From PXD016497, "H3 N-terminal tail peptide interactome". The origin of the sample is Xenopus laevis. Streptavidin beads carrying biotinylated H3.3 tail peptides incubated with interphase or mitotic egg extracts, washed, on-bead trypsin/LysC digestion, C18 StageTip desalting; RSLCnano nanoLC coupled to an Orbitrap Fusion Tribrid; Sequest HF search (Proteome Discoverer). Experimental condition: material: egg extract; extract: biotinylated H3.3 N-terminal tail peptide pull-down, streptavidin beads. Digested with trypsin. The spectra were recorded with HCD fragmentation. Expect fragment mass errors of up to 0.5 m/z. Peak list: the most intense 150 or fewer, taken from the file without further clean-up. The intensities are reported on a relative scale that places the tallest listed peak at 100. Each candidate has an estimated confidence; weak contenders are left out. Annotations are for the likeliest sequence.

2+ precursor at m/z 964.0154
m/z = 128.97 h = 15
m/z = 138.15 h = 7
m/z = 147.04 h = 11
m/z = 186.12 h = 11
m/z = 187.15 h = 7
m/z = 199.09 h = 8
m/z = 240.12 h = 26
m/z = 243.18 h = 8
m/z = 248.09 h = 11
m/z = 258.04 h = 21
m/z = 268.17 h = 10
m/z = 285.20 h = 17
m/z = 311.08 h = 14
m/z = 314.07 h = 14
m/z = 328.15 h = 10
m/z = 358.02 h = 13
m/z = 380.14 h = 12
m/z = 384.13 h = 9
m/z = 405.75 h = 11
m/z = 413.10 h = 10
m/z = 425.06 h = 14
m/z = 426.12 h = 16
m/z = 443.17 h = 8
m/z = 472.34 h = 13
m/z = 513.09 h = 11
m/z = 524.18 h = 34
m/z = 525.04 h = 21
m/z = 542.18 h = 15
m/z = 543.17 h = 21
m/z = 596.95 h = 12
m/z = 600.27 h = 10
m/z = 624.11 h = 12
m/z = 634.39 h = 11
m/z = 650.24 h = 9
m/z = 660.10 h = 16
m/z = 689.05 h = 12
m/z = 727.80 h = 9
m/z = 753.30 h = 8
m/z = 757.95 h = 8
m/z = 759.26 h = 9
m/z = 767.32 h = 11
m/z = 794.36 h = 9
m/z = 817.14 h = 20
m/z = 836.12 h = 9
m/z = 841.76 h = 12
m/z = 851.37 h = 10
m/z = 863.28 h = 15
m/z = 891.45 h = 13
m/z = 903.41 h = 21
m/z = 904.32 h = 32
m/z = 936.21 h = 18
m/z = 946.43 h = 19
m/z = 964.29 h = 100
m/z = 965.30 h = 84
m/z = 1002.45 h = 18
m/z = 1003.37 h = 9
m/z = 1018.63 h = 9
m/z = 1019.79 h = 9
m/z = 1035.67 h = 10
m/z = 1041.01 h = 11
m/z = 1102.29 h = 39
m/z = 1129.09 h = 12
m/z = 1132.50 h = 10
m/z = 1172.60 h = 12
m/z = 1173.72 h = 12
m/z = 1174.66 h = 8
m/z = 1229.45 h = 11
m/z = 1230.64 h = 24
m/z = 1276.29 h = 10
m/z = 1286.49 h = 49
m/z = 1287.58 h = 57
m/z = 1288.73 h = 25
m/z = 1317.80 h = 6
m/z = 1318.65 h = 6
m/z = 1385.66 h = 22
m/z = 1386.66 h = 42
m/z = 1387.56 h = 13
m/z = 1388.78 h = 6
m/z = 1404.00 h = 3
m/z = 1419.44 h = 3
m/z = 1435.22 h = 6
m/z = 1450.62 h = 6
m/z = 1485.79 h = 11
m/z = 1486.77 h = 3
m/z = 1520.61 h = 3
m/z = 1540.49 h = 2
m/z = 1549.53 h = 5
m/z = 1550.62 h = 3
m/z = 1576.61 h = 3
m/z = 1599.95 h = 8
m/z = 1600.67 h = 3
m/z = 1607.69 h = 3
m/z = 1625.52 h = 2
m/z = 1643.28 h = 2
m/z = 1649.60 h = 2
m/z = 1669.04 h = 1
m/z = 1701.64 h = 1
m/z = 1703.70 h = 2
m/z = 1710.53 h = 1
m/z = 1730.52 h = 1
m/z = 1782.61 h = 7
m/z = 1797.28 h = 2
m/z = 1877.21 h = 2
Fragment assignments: 147.04 [y1], 248.09 [y2], 759.26 [y7], 903.41 [y9], 1002.45 [y10], 1172.60 [y12], 1229.45 [y13], 1286.49 [y14], 1385.66 [y15], 258.04 [b2], 443.17 [b4], 542.18 [b5], 128.97 [y1-H2O], 311.08 [b3-H2O], 425.06 [b4-H2O], 426.12 [b4-NH3], 524.18 [b5-H2O], 624.11 [b6-NH3], 1003.37 [y10 isotope]
Suggested sequence: EQANVVGGAVVSGVNQVATK
Match confidence: 0.99
Mods: none; Molecular formula: C81H139N25O29; Precursor mass error: -0.4 ppm; Bond coverage: 11 of 19; From protein: Gamma-synuclein (XELAEV_18034947mg, A0A974CET7); Position in protein: 61-80; Protein's organism: Xenopus laevis; Residues the ladder does not order: E1-Q2, A3-N4, A9-V10, S12-G13, V14-A18